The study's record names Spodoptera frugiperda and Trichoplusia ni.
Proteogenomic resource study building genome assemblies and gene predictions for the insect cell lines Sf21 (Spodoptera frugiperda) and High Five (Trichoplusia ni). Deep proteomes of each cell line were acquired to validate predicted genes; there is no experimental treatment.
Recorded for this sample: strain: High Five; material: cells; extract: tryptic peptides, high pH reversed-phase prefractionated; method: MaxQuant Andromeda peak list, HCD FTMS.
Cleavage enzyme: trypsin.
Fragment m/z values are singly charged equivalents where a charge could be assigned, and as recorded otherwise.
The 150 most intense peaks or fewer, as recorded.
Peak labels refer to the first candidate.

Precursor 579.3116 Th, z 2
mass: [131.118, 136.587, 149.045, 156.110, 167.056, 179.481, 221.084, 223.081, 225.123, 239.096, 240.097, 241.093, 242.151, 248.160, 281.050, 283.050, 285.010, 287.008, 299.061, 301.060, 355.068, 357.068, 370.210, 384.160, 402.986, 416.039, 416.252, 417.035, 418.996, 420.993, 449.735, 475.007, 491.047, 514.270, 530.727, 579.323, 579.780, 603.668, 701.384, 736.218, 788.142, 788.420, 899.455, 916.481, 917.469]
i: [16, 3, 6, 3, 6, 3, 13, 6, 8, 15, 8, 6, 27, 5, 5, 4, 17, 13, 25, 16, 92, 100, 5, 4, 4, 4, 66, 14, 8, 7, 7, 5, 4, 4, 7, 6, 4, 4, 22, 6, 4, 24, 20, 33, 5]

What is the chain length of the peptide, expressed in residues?
It contains 11 residues.

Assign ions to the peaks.
248.160 is y2 +TK, 416.252 is y4 +PA, 701.384 is y7 +GEV, 788.420 is y8 +S, 916.481 is y9 +Q, 242.151 is b2 +LQ, 370.210 is b3 +Q, 514.270 is b5 +SG, 899.455 is y9-NH3, 449.735 is y9-H2O++, 225.123 is b2-NH3

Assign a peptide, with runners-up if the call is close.
LQQSGEVPATK [99%]

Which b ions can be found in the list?
b2, b3 and b5.

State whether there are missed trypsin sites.
Missed sites: 0.

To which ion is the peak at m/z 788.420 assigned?
The ion at m/z 788.420 is y8, corresponding to the last 8 residues (SGEVPATK), charge 1+.